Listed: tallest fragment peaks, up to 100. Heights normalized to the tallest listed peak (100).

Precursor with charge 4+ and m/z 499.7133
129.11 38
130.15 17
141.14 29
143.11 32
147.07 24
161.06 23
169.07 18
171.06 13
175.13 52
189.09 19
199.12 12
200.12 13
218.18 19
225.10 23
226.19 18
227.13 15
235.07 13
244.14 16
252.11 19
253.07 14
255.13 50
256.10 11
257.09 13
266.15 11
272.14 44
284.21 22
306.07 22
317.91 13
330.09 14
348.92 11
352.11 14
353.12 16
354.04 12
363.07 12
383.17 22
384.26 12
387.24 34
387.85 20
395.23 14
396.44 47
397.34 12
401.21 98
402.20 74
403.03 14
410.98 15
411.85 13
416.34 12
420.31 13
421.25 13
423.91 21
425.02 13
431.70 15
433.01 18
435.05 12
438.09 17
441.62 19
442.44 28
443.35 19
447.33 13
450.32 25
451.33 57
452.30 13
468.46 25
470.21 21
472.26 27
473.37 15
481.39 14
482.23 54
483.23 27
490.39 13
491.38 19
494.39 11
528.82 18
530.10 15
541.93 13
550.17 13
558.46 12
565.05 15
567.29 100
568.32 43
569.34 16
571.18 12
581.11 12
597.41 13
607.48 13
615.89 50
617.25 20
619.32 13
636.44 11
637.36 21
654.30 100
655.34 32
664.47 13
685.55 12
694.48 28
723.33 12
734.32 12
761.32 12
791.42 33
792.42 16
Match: STANHDSES(ph)PVHSPSAHR
Confidence: probable, 95%
Mods: phosphorylation on S9; Calculated mass: 1994.8232 Da; Mass error: +0.4 ppm; Intensity explained: 23%; Protein's organism: Mus musculus; Precursor neutral mass: 1994.824 Da
Fragment annotation:
161.06,a2
175.13,y1
189.09,b2
383.17,y3
396.44,y7^2
470.21,y4
494.39,y9^2
567.29,y5
568.32,y5 M+1
654.30,y6
655.34,y6 M+1
791.42,y7
792.42,y7 M+1

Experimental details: The sample comes from Mus musculus. The instrument used was Orbitrap Fusion Lumos. Fragment m/z values are accurate only to about 0.5.